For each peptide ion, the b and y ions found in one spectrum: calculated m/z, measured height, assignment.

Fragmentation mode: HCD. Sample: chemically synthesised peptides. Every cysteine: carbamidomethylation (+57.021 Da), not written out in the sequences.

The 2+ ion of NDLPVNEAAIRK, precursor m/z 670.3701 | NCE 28
[1193.63, 1] [b11]
[1110.66, 3] [y10]
[1037.53, 1] [b10]
[997.58, 100] [y9]
[924.44, 1] [b9]
[900.53, 5] [y8]
[853.41, 1] [b8]
[801.46, 12] [y7]
[782.37, 1] [b7]
[687.41, 4] [y6]
[613.35, 4] [y11^2]
[597.32, 1] [b11^2]
[558.37, 7] [y5]
[555.84, 44] [y10^2]
[539.28, 1] [b5]
[499.29, 70] [y9^2]
[487.34, 3] [y4]
[450.77, 1] [y8^2]
[440.21, 4] [b4]
[416.30, 2] [y3]
[401.23, 1] [y7^2]
[343.16, 50] [b3]
[303.21, 5] [y2]
[230.08, 44] [b2]
[147.11, 2] [y1]

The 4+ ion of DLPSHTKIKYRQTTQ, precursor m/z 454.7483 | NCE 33
[1165.67, 1] [y9]
[1037.57, 3] [y8]
[1020.58, 2] [b9]
[924.49, 6] [y7]
[796.39, 9] [y6]
[745.91, 26] [y12^2]
[702.39, 15] [y11^2]
[633.86, 12] [y10^2]
[633.33, 5] [y5]
[583.34, 3] [y9^2]
[529.96, 100] [y13^3]
[519.29, 7] [y8^2]
[510.80, 3] [b9^2]
[497.61, 12] [y12^3]
[489.94, 1] [b12^3]
[468.60, 15] [y11^3]
[462.75, 6] [y7^2]
[447.25, 1] [b11^3]
[446.75, 1] [b8^2]
[248.12, 4] [y2]
[229.12, 41] [b2]
[147.08, 21] [y1]

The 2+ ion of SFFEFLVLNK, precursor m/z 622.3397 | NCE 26
[1156.64, 1] [y9]
[1009.57, 100] [y8]
[983.52, 1] [b8]
[870.44, 4] [b7]
[862.50, 49] [y7]
[771.37, 5] [b6]
[733.46, 56] [y6]
[658.29, 4] [b5]
[586.39, 22] [y5]
[578.82, 1] [y9^2]
[511.22, 9] [b4]
[505.29, 17] [y8^2]
[473.31, 24] [y4]
[382.18, 15] [b3]
[374.24, 24] [y3]
[367.23, 1] [y6^2]
[261.16, 17] [y2]
[235.11, 53] [b2]
[147.11, 5] [y1]

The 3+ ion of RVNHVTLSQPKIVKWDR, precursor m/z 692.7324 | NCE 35
[1470.84, 3] [y12]
[1369.80, 3] [y11]
[1260.72, 2] [b11]
[1256.71, 9] [y10]
[1041.62, 100] [y8]
[1035.57, 52] [b9]
[960.54, 2] [y16^2]
[951.54, 5] [b16^2]
[944.57, 23] [y7]
[907.51, 21] [b8]
[820.48, 14] [b7]
[816.47, 75] [y6]
[785.46, 2] [y13^2]
[736.94, 5] [b13^2]
[735.92, 3] [y12^2]
[707.39, 18] [b6]
[703.39, 65] [y5]
[687.40, 26] [b12^2]
[685.40, 3] [y11^2]
[630.86, 3] [b11^2]
[628.86, 2] [y10^2]
[606.35, 25] [b5]
[604.32, 34] [y4]
[566.81, 2] [b10^2]
[521.31, 39] [y8^2]
[518.29, 10] [b9^2]
[507.28, 54] [b4]
[476.23, 18] [y3]
[472.79, 10] [y7^2]
[454.26, 18] [b8^2]
[410.74, 20] [b7^2]
[408.74, 3] [y6^2]
[370.22, 9] [b3]
[354.20, 70] [b6^2]
[352.20, 1] [y5^2]
[303.68, 28] [b5^2]
[290.15, 6] [y2]
[254.14, 24] [b4^2]
[175.12, 62] [y1]

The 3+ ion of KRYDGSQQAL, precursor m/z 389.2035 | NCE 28
[835.41, 46] [b7]
[707.35, 30] [b6]
[620.32, 23] [b5]
[563.29, 29] [b4]
[482.24, 13] [b8^2]
[418.21, 84] [b7^2]
[354.18, 42] [b6^2]
[310.66, 6] [b5^2]
[285.20, 6] [b2]
[282.15, 3] [b4^2]
[203.14, 21] [y2]
[132.10, 100] [y1]